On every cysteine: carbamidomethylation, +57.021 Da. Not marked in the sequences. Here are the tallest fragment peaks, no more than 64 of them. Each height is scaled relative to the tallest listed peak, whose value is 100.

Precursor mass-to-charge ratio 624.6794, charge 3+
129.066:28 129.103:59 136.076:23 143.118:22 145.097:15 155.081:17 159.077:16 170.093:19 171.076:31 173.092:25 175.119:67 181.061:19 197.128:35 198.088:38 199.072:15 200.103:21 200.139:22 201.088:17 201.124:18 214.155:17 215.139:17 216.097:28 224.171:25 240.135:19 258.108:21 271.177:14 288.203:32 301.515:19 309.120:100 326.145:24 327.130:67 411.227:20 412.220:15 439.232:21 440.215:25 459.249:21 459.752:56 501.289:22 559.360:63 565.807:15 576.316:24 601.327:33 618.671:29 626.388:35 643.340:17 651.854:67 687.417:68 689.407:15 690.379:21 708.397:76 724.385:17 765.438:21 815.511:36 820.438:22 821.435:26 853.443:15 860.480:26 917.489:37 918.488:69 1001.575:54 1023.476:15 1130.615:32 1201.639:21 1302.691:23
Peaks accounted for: 708.397 = y13^2, 687.417 = y6, 327.130 = b3-NH3, 651.854 = y12^2, 175.119 = y1, 559.360 = y5, 1001.575 = y9, 198.088 = b2-H2O, 815.511 = y7, 197.128 = internal LT-H2O, 601.327 = y11^2, 1130.615 = y10, 288.203 = y2, 618.671 = precursor-H2O^3, 216.097 = b2, 173.092 = internal TA, 440.215 = b4-NH3, 326.145 = b3-H2O, 1302.691 = y12, 501.289 = y9^2, 820.438 = y15-NH3^2, 439.232 = b4-H2O, 258.108 = internal AEG, 1201.639 = y11, 724.385 = b7-H2O, 201.088 = internal AE, 643.340 = y12-NH3^2, 215.139 = internal LT, 155.081 = internal TA-H2O, 159.077 = internal SA, 853.443 = b8-H2O, 145.097 = internal TA-CO, 199.072 = b2-NH3, 565.807 = y10^2, 271.177 = y2-NH3
First choice: QSQILTAEGEKQSAILR (0.99)
PTMs: none
Error: +2.7 ppm
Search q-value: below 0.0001
Protein's organism: Streptomyces peucetius
Neutral mass: 1871.016 Da
Residues whose order the peaks leave open: Q1-S2, Q3-I4, G9-E10, S13-I15

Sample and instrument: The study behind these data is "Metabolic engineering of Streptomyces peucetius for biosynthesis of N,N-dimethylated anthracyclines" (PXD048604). Sample origin: Streptomyces peucetius subsp. caesius. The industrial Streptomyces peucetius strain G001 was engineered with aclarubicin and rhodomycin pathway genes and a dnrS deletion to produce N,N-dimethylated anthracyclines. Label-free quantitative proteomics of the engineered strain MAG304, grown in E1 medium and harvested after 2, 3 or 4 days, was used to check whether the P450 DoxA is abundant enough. Proteins were subjected to digestion with trypsin. Instrument: Q Exactive HF (fragmentation by HCD).